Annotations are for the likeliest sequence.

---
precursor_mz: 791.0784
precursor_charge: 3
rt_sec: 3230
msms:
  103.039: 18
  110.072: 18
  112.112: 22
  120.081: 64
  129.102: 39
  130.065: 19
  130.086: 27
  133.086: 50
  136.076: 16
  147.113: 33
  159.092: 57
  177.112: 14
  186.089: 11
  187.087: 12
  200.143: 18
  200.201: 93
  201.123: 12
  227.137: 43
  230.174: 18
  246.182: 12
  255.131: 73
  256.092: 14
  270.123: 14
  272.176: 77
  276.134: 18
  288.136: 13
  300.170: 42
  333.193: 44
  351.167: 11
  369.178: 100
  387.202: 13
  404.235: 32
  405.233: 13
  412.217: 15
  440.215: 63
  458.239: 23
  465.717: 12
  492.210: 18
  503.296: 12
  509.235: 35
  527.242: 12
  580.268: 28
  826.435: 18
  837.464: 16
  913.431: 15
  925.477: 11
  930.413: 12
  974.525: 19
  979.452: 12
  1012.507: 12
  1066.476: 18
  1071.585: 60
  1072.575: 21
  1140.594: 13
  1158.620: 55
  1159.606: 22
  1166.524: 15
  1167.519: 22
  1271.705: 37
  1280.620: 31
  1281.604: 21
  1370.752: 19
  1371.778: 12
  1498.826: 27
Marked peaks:
  147.113 y1+
  246.182 y2+
  837.464 y7+
  974.525 y8+
  1071.585 y9+
  1158.620 y10+
  1271.705 y11+
  1370.752 y12+
  1498.826 y14+
  255.131 b2+
  369.178 b3+
  440.215 b4+
  527.242 b5+
  930.413 b9+
  129.102 y1-H2O+
  130.086 y1-NH3+
  1140.594 y10-H2O+
  351.167 b3-H2O+
  509.235 b5-H2O+
  580.268 b6-H2O+
  112.112 a1+
  227.137 a2+
  412.217 a4+
  186.089 internal NA
  201.123 internal IS
  276.134 internal FQ
  110.072 H immonium
  120.081 F immonium
  136.076 Y immonium
First choice: (+26)-LDNASAFQGAVISPHYDSLLVK
Estimated confidence: fairly high, 90%
Modified residues: an acetaldehyde adduct on the N-terminus; Theoretical neutral mass: 2370.2220 Da; Explained intensity: 51%; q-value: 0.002; Source protein: Pyruvate carboxylase, mitochondrial (PC, P11498); Residues: 407-428; Measured neutral mass: 2370.213 Da

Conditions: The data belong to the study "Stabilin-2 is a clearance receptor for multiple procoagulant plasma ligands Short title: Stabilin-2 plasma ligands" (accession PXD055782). Biological source: Homo sapiens. Sample details: material: cultured cells incubated with human plasma; treatment: human plasma and biotin (TurboID proximity labeling); extract: streptavidin pull-down of biotinylated proteins. The enzyme used for digestion was trypsin. The instrument was Q Exactive, and the fragmentation method was HCD.